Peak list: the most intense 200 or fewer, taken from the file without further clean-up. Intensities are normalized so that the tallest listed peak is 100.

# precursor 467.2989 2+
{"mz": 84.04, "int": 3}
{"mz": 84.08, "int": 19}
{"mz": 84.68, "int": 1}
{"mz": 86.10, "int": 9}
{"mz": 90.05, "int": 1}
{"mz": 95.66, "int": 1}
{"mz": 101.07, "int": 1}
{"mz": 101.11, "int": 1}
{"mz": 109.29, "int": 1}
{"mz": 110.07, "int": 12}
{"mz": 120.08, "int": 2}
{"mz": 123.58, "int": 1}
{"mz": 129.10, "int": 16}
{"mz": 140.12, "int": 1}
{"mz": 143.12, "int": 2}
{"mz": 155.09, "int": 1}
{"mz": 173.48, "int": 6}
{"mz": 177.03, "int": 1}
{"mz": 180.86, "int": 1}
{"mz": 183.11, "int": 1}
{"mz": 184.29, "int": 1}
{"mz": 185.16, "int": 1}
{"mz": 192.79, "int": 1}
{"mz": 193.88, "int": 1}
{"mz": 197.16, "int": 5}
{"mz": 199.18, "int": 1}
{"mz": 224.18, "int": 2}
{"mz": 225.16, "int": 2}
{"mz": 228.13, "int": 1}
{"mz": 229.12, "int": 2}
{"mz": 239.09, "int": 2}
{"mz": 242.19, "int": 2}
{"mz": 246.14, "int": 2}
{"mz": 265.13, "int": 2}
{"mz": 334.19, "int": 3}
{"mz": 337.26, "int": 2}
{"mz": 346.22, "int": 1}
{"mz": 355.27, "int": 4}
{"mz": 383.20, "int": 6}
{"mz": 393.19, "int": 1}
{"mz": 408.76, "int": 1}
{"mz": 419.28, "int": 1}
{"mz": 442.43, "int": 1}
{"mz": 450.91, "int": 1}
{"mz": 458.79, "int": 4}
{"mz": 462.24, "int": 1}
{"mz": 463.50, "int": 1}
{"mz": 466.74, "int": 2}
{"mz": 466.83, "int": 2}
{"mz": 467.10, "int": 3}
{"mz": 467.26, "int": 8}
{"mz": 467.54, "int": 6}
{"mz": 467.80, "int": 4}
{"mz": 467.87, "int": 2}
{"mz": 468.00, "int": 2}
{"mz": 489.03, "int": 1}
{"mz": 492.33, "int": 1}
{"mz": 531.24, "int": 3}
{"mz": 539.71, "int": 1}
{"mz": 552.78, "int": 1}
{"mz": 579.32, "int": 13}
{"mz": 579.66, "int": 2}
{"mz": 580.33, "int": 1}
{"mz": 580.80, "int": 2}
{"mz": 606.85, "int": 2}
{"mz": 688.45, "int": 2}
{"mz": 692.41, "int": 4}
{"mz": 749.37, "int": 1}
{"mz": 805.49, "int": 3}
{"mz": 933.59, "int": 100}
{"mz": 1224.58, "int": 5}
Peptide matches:
#1 KLIPVHQV: 0.99
PTMs: none; Formula: C44H76N12O10; Monoisotopic mass: 932.5807 Da; Precursor error: +2.7 ppm; Matched intensity: 66%; Cleavages seen: 6 of 7; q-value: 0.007; Source protein: U3 small nucleolar RNA-associated protein 18 homolog (UTP18, Q9Y5J1); Residues: 329-336; Species: Homo sapiens; Neutral mass: 932.583 Da; Residues whose order the peaks leave open: P4-V5
Peak annotations: 84.04: imm Q-NH3, 84.08: imm K-NH3, 86.10: imm L/I, 101.07: imm Q, 101.11: a(1), 110.07: imm H, 224.18: b(2)-H2O, 225.16: b(2)-NH3, 228.13: y(2)-H2O, 229.12: y(2)-NH3, 242.19: b(2), 246.14: y(2), 334.19: internal PVH, 337.26: b(3)-H2O, 355.27: b(3), 383.20: y(3), 408.76: b(7)++, 458.79: p-NH3++, 462.24: internal PVHQ, 579.32: y(5), 580.33: y(5) M+1, 688.45: b(6), 692.41: y(6), 805.49: y(7), 933.59: p

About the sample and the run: The sample originates from Homo sapiens. Undigested sample; no protease applied. Acquisition instrument: Orbitrap Fusion.